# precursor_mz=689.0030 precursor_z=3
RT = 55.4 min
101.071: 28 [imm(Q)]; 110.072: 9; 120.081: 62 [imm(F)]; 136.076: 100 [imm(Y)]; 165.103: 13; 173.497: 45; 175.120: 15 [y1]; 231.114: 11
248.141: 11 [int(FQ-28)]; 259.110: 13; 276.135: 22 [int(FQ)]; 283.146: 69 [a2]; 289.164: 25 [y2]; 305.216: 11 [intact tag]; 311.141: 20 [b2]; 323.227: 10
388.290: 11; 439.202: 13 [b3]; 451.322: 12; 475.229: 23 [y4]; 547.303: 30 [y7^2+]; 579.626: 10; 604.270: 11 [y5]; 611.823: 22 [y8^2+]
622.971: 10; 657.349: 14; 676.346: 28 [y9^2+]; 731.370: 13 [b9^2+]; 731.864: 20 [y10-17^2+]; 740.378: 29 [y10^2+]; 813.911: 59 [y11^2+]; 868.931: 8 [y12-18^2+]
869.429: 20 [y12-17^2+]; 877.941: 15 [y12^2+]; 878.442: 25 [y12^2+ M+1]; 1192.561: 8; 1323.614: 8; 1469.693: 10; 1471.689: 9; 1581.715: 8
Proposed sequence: YFQFQEEGK(+304.21)EGENR
ID confidence: 99%
Molecular formula: C85[13C]7H134N22[15N]2O30
Monoisotopic mass: 2063.9873 Da
Precursor mass error: -0.1 ppm
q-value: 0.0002
Protein match: Actin-related protein 2/3 complex subunit 2 (Arpc2, Q9CVB6)
Location: 128-141
Protein's organism: Mus musculus
Order not fixed by the main ion series: Y1-F2, G8-K9, G11-E12

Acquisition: The material is from Mus musculus. The digest was prepared with trypsin. Spectra were acquired by HCD fragmentation; the instrument was Orbitrap Fusion.